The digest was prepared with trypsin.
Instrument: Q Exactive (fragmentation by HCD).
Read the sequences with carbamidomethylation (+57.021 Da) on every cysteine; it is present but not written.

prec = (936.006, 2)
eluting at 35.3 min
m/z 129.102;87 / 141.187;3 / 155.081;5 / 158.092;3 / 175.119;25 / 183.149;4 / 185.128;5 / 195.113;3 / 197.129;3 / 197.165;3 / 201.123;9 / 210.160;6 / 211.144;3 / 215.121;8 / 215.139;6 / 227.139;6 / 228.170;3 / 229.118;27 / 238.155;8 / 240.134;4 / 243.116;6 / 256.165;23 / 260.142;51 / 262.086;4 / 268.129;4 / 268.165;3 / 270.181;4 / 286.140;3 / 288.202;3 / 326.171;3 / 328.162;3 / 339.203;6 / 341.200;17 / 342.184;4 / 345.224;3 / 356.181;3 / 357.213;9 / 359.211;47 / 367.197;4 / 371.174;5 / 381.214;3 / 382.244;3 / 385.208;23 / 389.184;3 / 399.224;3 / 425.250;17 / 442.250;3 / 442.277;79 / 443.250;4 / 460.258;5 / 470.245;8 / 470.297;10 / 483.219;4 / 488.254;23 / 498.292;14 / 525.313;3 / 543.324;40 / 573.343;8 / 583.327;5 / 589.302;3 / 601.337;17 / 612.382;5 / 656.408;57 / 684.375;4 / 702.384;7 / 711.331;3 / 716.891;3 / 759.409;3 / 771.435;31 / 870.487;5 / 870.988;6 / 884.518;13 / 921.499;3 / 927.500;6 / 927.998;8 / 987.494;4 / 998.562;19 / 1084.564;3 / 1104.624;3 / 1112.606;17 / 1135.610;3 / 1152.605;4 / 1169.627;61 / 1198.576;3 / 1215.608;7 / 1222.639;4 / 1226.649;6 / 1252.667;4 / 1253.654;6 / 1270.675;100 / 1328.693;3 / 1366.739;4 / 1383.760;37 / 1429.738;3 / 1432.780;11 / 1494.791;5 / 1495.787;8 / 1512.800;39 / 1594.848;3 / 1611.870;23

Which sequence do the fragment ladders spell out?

Precursor record: m/z 936.006 | charge 2+ | neutral mass 1869.997 Da.

With water plus a proton (19.018) as the starting point, the y ladder from the C-terminus reads:
y1 175.119: +156.101 = R
y2 288.202: +113.083 = L/I
y3 345.224: +57.022 = G
y4 442.277: +97.053 = P
y5 543.324: +101.047 = T
y6 656.408: +113.084 = L/I
y7 771.435: +115.027 = D
y8 884.518: +113.083 = L/I
y9 998.562: +114.044 = N
y10 1112.606: +114.044 = N
y11 1169.627: +57.021 = G
y12 1270.675: +101.048 = T
y13 1383.760: +113.085 = L/I
y14 1512.800: +129.040 = E
y15 1611.870: +99.070 = V
End of the y ladder to MH+: 259.13 = possibly K + M

From a start of one proton (1.007), the b ions read from the N-terminal end:
b2 260.142: +259.135 = possibly K + M
b3 359.211: +99.069 = V
b4 488.254: +129.043 = E
b5 601.337: +113.083 = L/I
b6 702.384: +101.047 = T
b7 759.409: +57.025 = G
b9 987.494: +228.085 = possibly M + P, or N + N
b11 1215.608: +228.114 = possibly D + L/I, or E + V
b12 1328.693: +113.085 = L/I
b13 1429.738: +101.045 = T

Sequence with mass gaps: <259.135>VELTGNNLDLTPGLR. Read L as L or I.

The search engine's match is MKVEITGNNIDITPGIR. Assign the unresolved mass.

259.135 Da is MK, whose residues add up to 259.135.
The peptide's calculated mass is 1869.998 Da.

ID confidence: 0.99
Peaks accounted for: 1270.675 [y12] | 442.277 [y4] | 1169.627 [y11] | 656.408 [y6] | 260.142 [b2] | 359.211 [b3] | 543.324 [y5] | 1512.800 [y14] | 1383.760 [y13] | 771.435 [y7] | 229.118 [internal VE] | 175.119 [y1] | 488.254 [b4] | 1611.870 [y15] | 998.562 [y9] | 601.337 [b5] | 425.250 [y4-17] | 341.200 [b3-18] | 1112.606 [y10] | 884.518 [y8] | 470.297 [internal KVEI] | 357.213 [internal KVE] | 201.123 [internal VE-28] | 573.343 [a5] | 927.998 [precursor-17^2+ 13C] | 1495.787 [y14-17] | 470.245 [b4-18] | 702.384 [b6] | 1215.608 [b11] | 1253.654 [y12-17] | 243.116 [b2-17] | 870.988 [y16^2+ 13C] | 927.500 [precursor-17^2+] | 339.203 [internal KVE-18] | 215.139 [internal IT] | 583.327 [b5-18] | 1494.791 [y14-18] | 460.258 [a4] | 870.487 [y16^2+] | 155.081 [internal PG] | 1152.605 [y11-17] | 684.375 [b6-18] | 1366.739 [y13-17] | 443.250 [internal VEIT] | 987.494 [b9] | 1252.667 [y12-18] | 342.184 [b3-17] | 345.224 [y3] | 759.409 [b7] | 1328.693 [b12] | 1429.738 [b13] | 525.313 [y5-18] | 197.129 [internal IT-18] | 158.092 [y1-17] | 228.170 [internal KV] | 288.202 [y2] | 1198.576 [b11-17] | 268.165 [internal PGI] | 1594.848 [y15-17]